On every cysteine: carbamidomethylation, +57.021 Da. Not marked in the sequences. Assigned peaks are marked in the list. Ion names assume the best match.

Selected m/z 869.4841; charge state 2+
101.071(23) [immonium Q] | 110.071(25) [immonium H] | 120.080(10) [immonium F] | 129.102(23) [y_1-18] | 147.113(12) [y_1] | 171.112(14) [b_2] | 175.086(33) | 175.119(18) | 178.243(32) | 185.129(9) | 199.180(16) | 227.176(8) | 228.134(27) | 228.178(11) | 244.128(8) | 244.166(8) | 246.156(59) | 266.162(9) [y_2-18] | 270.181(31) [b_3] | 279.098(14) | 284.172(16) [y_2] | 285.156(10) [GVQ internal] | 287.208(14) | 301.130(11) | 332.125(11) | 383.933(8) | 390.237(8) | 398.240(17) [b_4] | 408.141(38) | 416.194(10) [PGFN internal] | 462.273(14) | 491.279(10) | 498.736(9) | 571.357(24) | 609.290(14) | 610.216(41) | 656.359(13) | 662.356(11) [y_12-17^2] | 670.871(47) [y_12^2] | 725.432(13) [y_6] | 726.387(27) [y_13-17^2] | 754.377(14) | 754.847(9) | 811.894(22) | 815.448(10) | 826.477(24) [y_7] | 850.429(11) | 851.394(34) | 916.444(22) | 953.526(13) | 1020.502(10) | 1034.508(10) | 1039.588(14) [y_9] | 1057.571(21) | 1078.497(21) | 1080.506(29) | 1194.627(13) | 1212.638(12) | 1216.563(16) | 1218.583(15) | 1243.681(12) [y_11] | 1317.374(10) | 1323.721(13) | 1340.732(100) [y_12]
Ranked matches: {"LGVQPGFNVTAKLEHK": 0.99}
Formula: C79H128N22O22
Calculated mass: 1736.9574 Da
Precursor mass error: -2.1 ppm
Bonds covered: 9 of 15
Residues the ladder does not order: L1-G2, G6-F7, N8-V9, A11-E14

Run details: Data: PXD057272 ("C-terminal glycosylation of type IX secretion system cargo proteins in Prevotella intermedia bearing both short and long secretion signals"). organism=Prevotella intermedia ATCC 25611 = DSM 20706. Sample details: strain: ATCC 25611; medium: brain-heart infusion and tryptic soy broth with hemin, vitamin K and cysteine; time: 24 h growth. Protein digestion was performed with trypsin. Spectra from Orbitrap Fusion Lumos.